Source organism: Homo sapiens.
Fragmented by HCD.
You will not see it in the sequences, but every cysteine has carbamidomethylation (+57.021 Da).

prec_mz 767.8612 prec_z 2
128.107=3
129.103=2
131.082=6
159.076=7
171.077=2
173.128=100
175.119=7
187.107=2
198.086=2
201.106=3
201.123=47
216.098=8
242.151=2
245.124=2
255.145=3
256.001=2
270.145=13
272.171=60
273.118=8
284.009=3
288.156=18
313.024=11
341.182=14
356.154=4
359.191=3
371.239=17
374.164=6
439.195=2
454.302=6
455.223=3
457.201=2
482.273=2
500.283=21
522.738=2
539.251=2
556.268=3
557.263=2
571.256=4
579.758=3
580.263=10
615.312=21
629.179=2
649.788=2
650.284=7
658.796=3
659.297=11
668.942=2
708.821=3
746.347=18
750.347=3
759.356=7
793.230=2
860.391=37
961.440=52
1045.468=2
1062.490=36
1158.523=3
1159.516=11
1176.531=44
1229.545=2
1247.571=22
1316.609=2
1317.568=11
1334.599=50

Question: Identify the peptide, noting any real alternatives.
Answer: TVSANTTNMDEVPR
Assignment confidence: 99%

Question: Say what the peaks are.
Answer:
| m/z | ion |
|---|---|
| 131.082 | internal-SA-CO |
| 159.076 | internal-SA |
| 173.128 | a2+ |
| 175.119 | y1+ |
| 187.107 | internal-VS |
| 198.086 | internal-NT-H2O |
| 201.123 | b2+ |
| 216.098 | internal-NT |
| 255.145 | y2-NH3+ |
| 270.145 | b3-H2O+ |
| 272.171 | y2+ |
| 273.118 | internal-SAN |
| 288.156 | b3+ |
| 341.182 | b4-H2O+ |
| 359.191 | b4+ |
| 371.239 | y3+ |
| 374.164 | internal-SANT |
| 455.223 | b5-H2O+ |
| 482.273 | y4-H2O+ |
| 500.283 | y4+ |
| 522.738 | y9-H2O++ |
| 556.268 | b6-H2O+ |
| 579.758 | y10-H2O++ |
| 615.312 | y5+ |
| 658.796 | y12-H2O++ |
| 708.821 | y13-NH3++ |
| 746.347 | y6+ |
| 759.356 | precursor-NH3++ |
| 860.391 | y7+ |
| 961.440 | y8+ |
| 1045.468 | y9-NH3+ |
| 1062.490 | y9+ |
| 1158.523 | y10-H2O+ |
| 1176.531 | y10+ |
| 1247.571 | y11+ |
| 1317.568 | y12-NH3+ |
| 1334.599 | y12+ |